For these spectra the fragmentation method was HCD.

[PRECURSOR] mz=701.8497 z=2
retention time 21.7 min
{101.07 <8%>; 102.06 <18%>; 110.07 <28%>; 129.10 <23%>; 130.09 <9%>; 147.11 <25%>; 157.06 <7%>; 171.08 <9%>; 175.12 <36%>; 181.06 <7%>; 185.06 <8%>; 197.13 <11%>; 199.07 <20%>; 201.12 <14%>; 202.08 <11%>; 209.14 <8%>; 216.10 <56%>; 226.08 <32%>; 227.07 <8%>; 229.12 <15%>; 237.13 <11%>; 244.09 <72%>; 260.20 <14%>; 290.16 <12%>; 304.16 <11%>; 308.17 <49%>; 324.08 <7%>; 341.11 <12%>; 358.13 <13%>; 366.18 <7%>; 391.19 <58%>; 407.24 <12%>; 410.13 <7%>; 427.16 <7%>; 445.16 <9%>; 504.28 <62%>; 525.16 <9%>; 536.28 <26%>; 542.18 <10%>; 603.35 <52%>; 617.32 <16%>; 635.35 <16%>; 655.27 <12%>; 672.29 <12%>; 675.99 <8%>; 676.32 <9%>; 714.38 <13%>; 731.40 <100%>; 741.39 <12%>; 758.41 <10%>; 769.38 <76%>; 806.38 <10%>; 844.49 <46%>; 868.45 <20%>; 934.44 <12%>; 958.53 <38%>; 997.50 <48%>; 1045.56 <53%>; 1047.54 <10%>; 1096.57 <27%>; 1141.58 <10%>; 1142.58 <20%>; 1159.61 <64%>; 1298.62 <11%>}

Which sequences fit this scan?
NENSNIQVLSER (confidence 99%)

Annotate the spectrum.
175.12 y1, 304.16 y2, 391.19 y3, 504.28 y4, 603.35 y5, 731.40 y6, 844.49 y7, 958.53 y8, 1045.56 y9, 1159.61 y10, 244.09 b2, 445.16 b4, 672.29 b6, 714.38 y6-NH3, 1142.58 y10-NH3, 226.08 b2-H2O, 227.07 b2-NH3, 341.11 b3-NH3, 427.16 b4-H2O, 542.18 b5-NH3, 655.27 b6-NH3, 216.10 a2, 201.12 LS internal, 202.08 NS internal, 101.07 immonium Q, 102.06 immonium E

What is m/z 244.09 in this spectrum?
That peak, m/z 244.09, is b2: the first 2 residues (NE), charge 1+.

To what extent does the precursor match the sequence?
Theoretical m/z = 701.8497, thus error = 0.0 ppm.

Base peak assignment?
The peak at m/z 731.40 comes from y6, that is, the last 6 residues (QVLSER), charge 1+.